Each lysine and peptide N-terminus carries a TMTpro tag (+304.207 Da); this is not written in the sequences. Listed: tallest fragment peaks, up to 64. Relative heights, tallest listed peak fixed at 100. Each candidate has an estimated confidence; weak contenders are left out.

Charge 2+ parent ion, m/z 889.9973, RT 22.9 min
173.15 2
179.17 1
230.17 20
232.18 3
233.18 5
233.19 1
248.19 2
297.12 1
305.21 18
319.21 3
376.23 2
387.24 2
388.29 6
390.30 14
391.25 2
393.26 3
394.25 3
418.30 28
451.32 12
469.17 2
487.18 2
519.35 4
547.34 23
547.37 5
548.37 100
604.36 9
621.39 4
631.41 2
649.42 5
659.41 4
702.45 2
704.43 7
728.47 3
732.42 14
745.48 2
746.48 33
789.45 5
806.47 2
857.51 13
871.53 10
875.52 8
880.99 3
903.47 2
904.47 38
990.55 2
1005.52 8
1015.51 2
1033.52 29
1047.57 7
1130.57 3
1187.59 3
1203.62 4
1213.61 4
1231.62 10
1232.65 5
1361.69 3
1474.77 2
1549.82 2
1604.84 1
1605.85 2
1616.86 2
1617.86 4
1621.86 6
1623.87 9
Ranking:
1) LEGQGDEPTPK - very high
Formula: C65[13C]14H129N15[15N]4O26 | Calculated monoisotopic mass: 1777.9707 Da | Mass error: +5.2 ppm | Bond coverage: 10 of 10 | Protein match: Protein SGT1 homolog (Sugt1, Q9CX34) | Species: Mus musculus | Precursor neutral mass: 1777.980 Da | Order taken from the database: none
Ion assignments: 305.21 tag ion, 390.30 a1+, 418.30 b1+, 451.32 y1+, 519.35 a2+, 547.34 b2+, 548.37 y2+, 604.36 b3+, 631.41 y3-H2O+, 649.42 y3+, 704.43 a4+, 728.47 y4-H2O+, 732.42 b4+, 746.48 y4+, 789.45 b5+, 857.51 y5-H2O+, 875.52 y5+, 880.99 prec-H2O++, 904.47 b6+, 990.55 y6+, 1005.52 a7+, 1015.51 b7-H2O+, 1033.52 b7+, 1047.57 y7+, 1130.57 b8+, 1203.62 a9+, 1213.61 b9-H2O+, 1231.62 b9+, 1232.65 y9+, 1361.69 y10+

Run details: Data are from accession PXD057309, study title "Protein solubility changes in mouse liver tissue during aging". The sample was prepared from Mus musculus. Conditions of this sample: run type: fraction series; material: liver; fraction: 22. The proteins had been digested by trypsin. The measurements used Orbitrap Exploris 480 as the mass spectrometer and HCD for fragmentation.